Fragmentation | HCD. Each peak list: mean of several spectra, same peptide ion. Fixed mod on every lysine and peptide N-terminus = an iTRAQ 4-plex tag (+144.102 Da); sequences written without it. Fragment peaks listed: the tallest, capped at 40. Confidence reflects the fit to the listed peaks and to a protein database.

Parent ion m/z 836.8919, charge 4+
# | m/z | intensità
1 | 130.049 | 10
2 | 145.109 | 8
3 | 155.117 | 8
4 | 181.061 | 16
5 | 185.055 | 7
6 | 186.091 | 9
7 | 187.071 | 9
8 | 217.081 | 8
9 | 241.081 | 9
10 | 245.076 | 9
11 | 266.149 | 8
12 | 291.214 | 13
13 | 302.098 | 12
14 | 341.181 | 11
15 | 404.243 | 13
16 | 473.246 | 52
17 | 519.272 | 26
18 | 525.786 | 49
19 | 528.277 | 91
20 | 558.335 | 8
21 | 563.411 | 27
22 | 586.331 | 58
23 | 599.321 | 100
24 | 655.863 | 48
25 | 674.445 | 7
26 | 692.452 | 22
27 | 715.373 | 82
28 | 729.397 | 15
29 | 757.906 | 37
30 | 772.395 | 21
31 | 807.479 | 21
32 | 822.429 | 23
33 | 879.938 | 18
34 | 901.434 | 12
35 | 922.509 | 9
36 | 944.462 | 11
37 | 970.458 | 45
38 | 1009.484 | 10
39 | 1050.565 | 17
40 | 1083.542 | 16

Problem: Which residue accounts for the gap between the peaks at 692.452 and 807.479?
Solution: The match is aspartate (D): gap 115.027, residue mass 115.027.

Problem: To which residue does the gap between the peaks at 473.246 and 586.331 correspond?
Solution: With a residue mass of 113.084, leucine or isoleucine (L/I) matches the gap of 113.085.

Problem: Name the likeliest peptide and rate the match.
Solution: QAELEGES[+79.9663]LFEEDEGFIFGADDEKK, probability 99%

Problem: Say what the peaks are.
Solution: 291.214 y1, 563.411 y2, 692.452 y3, 807.479 y4, 404.243 y4 2+, 922.509 y5, 1050.565 y7, 525.786 y7 2+, 599.321 y8 2+, 655.863 y9 2+, 729.397 y10 2+, 757.906 y11 2+, 822.429 y12 2+, 879.938 y13 2+, 944.462 y14 2+, 473.246 b3, 586.331 b4, 715.373 b5, 772.395 b6, 901.434 b7, 674.445 y3-H2O, 970.458 b8-H3PO4, 1083.542 b9-H3PO4, 558.335 a4, 187.071 int. EG, 217.081 int. ED-CO, 245.076 int. ED, 302.098 int. DEG, 145.109 cleaved tag

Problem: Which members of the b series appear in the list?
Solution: b3, b4, b5, b6 and b7.

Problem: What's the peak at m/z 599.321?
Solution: The ion y8 2+ accounts for m/z 599.321: the last 8 residues (FGADDEKK), charge 2+.

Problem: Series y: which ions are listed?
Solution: y1, y2, y3, y4, y5, y7, y8, y9, y10, y11, y12, y13 and y14.